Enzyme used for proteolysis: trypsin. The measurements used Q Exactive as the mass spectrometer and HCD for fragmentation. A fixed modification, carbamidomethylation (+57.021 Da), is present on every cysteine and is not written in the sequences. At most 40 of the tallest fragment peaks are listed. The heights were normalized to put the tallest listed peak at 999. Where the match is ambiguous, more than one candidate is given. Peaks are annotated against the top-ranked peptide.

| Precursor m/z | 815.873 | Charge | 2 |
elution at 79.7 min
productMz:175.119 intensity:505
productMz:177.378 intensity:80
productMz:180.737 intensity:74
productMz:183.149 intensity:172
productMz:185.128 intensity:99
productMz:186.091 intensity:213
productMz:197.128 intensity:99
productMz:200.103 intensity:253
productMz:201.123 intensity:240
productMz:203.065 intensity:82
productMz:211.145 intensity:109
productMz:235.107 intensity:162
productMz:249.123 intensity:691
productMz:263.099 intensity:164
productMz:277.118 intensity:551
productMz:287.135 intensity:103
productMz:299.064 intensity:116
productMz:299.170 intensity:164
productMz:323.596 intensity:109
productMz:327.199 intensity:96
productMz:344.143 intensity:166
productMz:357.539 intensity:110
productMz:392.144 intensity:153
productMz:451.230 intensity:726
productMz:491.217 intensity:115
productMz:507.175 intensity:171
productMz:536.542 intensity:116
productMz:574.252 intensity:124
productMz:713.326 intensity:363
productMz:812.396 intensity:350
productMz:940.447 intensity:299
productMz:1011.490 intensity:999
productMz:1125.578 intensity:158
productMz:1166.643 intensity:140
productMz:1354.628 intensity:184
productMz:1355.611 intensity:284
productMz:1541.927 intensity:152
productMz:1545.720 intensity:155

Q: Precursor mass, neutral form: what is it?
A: Using (m/z − 1.00728) × 2, the mass is 1629.731 Da.

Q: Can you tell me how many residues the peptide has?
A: 13 residues long.

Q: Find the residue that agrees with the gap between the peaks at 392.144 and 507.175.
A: Peak-to-peak difference 115.031; matches aspartate (D), residue mass 115.027.

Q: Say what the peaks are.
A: 175.119 y1, 451.230 y3, 713.326 y5, 812.396 y6, 940.447 y7, 1011.490 y8, 1354.628 y11, 277.118 b2, 392.144 b3, 507.175 b4, 287.135 y2-NH3, 249.123 a2, 185.128 IA internal, 200.103 AQ internal, 299.170 AQV internal, 344.143 DDI internal

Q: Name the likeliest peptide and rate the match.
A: FEDDIAQVFDFER (confidence 0.99)